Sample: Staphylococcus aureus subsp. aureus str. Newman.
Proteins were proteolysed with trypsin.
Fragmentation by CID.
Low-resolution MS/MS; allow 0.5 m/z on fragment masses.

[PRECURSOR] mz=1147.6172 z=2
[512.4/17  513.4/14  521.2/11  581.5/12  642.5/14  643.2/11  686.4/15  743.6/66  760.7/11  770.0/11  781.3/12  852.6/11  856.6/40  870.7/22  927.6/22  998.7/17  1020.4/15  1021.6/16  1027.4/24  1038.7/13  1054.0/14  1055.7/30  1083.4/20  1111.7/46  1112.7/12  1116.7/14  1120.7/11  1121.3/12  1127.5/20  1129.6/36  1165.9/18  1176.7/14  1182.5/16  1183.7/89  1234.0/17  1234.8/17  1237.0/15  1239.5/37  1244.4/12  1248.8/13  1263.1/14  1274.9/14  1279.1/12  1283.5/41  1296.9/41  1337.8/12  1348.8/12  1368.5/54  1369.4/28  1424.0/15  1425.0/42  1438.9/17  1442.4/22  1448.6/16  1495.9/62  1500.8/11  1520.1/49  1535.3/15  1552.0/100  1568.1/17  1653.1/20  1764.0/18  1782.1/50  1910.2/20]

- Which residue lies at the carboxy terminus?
  It is arginine (R).

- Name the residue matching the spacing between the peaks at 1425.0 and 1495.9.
  It works out to 70.9, which fits alanine (A) (residue mass 71.0).

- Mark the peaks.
  642.5 y5; 686.4 b7; 743.6 y6; 852.6 b9-H2O; 856.6 y7; 870.7 b9; 927.6 y8; 998.7 b10; 1038.7 y9-NH3; 1055.7 y9; 1111.7 b11; 1112.7 b11 iso1; 1183.7 y10; 1296.9 y11; 1425.0 y12; 1438.9 b14; 1495.9 y13; 1552.0 b15; 1653.1 b16; 1764.0 b17-H2O; 1782.1 b17; 1910.2 b18

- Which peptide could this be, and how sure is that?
  GVTVEEAIAQLQQAITEQLSR(+10)
Posterior probability: 0.99

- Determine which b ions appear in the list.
  b7, b9, b10, b11, b14, b15, b16, b17 and b18.

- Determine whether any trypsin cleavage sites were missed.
  No, none.

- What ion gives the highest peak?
  Peak at m/z 1552.0, assigned b15: the first 15 residues (GVTVEEAIAQLQQAI), charge 1+.

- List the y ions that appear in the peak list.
  y5, y6, y7, y8, y9, y10, y11, y12 and y13.